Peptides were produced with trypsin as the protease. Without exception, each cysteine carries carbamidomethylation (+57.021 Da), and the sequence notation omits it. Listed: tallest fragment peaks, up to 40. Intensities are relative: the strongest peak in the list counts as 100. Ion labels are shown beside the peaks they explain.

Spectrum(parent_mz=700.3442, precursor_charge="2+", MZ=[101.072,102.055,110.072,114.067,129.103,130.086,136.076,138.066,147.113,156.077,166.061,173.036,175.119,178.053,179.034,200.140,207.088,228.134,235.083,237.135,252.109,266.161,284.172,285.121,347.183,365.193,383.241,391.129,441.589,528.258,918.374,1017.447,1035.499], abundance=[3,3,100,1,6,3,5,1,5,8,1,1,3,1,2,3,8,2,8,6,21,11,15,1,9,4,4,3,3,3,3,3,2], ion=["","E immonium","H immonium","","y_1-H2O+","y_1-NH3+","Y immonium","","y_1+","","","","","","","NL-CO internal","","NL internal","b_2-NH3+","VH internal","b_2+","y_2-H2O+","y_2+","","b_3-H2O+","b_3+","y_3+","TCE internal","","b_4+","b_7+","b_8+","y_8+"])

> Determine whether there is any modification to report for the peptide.
Modifications to report: none.

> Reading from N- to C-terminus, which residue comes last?
K, that is, lysine.

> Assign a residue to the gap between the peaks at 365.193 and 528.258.
It works out to 163.065, which fits tyrosine (Y) (residue mass 163.063).

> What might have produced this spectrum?
HNLYTCEVVHK
P(correct): 99%

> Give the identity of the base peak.
At m/z 110.072 the ion is H immonium, which denotes the immonium ion of histidine.

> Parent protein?
Ig kappa chain C region, A allele (P01836), residues 81 to 91 (other genes whose proteins hold it: 4).

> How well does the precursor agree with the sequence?
Using the theoretical m/z of 700.3430, one obtains an error of +1.7 ppm.